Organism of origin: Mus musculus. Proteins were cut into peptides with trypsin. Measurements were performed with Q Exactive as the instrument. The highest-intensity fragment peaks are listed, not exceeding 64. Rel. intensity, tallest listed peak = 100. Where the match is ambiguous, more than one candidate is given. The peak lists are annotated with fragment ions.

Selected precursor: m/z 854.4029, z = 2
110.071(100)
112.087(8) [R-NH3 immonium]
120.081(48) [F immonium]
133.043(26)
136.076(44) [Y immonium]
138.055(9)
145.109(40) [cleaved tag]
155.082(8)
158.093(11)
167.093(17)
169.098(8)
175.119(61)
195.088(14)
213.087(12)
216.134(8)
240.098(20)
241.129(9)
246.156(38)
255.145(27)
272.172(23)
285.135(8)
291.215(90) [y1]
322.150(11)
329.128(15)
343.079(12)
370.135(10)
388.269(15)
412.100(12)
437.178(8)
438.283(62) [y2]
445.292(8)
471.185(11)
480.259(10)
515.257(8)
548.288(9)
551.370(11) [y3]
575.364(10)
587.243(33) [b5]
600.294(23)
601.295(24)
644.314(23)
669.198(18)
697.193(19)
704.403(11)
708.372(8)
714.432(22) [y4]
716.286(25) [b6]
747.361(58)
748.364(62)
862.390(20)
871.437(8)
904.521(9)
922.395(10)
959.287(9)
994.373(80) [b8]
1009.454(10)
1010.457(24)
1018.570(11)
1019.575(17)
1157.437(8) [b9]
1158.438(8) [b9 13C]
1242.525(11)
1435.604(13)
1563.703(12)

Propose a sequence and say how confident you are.
[Acetyl]-GTRDDEYDYLFK[iTRAQ4plex]
Estimated confidence: 0.99
Also possible: -

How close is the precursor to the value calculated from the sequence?
The m/z should be 854.4028 in theory, so the error is +0.2 ppm.

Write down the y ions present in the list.
y1, y2, y3 and y4.

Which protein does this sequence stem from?
Ras-related protein Rab-11B (Rab11b, P46638), residues 2 to 13; the same sequence is also encoded elsewhere (other genes: 2).

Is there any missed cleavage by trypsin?
1, C-terminal to R3.